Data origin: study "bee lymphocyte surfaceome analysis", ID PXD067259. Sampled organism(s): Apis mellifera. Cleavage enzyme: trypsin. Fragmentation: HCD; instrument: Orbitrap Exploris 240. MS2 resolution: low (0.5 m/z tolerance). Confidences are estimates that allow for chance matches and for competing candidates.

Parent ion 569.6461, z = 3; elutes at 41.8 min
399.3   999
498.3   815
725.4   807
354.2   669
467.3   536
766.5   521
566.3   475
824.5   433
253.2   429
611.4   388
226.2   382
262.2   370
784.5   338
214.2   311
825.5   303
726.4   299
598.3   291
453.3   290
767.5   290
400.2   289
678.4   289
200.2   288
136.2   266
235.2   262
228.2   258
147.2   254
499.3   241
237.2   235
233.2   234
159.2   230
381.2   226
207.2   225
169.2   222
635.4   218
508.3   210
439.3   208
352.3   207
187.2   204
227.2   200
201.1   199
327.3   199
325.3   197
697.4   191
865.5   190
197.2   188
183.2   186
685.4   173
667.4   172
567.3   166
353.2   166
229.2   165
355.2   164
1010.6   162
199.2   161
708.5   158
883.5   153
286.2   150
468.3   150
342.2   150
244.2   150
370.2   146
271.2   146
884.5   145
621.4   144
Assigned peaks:
y1 +K: 147.2
y2 +D: 262.2
y3 +H: 399.3
y3(2+): 200.2
y4 +V: 498.3
y5 +I: 611.4
y6 +N: 725.4
y7 +V: 824.5
y9 +SV: 1010.6
b2 +VP: 197.2
b3 +Q: 325.3
b5 +QI: 566.3
b6 +M: 697.4
b7 +S: 784.5
b8 +V: 883.5
y2-18: 244.2
y6-17: 708.5
b7-18: 766.5
b8-18: 865.5
a2: 169.2
y3-18 or y10(3+): 381.2
b4 or y8-18(2+): 453.3
y3+i: 400.2
y4+i: 499.3
b5+i: 567.3
y6+i: 726.4
b7-18+i: 767.5
What it could be:
1. VPQQIMSVVNIVHDK (0.95)
Mods: none
Formula: C75H127N21O22S
Calculated monoisotopic mass: 1705.9185 Da
Explained intensity: 51%
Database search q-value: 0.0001
Protein's organism: Apis mellifera
Residues whose order the peaks leave open: V1-P2, Q4-I5